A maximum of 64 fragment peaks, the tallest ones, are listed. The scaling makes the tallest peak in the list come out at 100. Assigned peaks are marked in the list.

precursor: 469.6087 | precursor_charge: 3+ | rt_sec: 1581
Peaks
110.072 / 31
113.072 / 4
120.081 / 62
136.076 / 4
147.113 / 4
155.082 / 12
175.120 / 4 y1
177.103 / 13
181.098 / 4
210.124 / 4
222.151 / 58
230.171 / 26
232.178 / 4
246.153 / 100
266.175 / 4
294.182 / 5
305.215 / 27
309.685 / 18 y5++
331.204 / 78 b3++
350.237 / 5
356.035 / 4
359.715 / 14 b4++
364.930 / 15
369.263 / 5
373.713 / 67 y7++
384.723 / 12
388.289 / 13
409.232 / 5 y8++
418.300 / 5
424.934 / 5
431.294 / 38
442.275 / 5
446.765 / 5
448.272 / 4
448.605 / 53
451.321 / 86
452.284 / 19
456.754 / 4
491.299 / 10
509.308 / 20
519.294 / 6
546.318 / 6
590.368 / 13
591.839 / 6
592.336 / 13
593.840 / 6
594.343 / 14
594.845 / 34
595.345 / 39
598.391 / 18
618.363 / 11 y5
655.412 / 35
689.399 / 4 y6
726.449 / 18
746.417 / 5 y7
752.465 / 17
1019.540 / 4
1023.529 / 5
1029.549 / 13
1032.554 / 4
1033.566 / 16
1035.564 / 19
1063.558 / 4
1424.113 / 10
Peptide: [TMTpro]-ERAGATVSRR
Probability correct: 65%

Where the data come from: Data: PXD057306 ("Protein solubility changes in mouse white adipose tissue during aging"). Organism(s): Mus musculus. Proteins were proteolysed with trypsin. Instrument used: Q Exactive HF. Fragmentation used: HCD.